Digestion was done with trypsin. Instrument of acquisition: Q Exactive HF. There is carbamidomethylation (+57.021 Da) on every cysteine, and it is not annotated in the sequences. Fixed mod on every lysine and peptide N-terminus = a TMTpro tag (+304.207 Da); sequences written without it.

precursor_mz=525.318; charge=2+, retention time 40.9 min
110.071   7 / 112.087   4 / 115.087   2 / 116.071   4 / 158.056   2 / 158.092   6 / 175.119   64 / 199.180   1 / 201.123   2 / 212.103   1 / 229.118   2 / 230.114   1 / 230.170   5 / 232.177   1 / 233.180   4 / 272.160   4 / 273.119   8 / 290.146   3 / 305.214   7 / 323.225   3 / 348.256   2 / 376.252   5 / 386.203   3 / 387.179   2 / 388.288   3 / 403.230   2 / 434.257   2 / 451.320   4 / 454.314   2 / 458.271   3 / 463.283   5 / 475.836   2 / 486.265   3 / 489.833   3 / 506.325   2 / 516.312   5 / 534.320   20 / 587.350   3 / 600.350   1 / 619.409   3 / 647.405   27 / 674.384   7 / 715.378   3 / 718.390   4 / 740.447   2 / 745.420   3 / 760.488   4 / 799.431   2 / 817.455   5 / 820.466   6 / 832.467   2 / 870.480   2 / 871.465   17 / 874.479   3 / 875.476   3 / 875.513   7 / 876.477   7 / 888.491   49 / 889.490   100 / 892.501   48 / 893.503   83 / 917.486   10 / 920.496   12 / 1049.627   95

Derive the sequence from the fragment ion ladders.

The precursor m/z of 525.318 at charge 2+ translates to a neutral mass of 1048.621 Da.

y ladder from the C-terminus, baseline water + proton = 19.018:
y1 175.119: +156.101 = R
y2 290.146: +115.027 = D
y3 403.230: +113.084 = L/I
y4 516.312: +113.082 = L/I
y5 587.350: +71.038 = A
y6 674.384: +87.034 = S
End of the y ladder to MH+: 375.24 = A with the terminal +304.21

b series, read from the N-terminus, beginning at a proton (1.007):
b1 376.252: +375.245 = A with the terminal +304.21
b2 463.283: +87.031 = S
b3 534.320: +71.037 = A
b4 647.405: +113.085 = L/I
b5 760.488: +113.083 = L/I
b6 875.513: +115.025 = D
Step from the last b ion to MH+ less water: 156.11 = R

With a calculated mass of 1048.620 Da, ASALIDR is the matched peptide. The ladders do not distinguish L from I.

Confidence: 99%
Interpreted peaks:
precursor: 1049.63
y1: 175.12
b4: 647.41
b3: 534.32
y2-NH3: 273.12
b6: 875.51
cleaved tag: 305.21
y6: 674.38
y1-NH3: 158.09
b1: 376.25
b2: 463.28
y4: 516.31
b5: 760.49
imm R-NH3: 112.09
internal-SAL: 272.16
y2: 290.15
y5: 587.35
y3-NH3: 386.20
a4: 619.41
a3: 506.33
a1: 348.26
y3: 403.23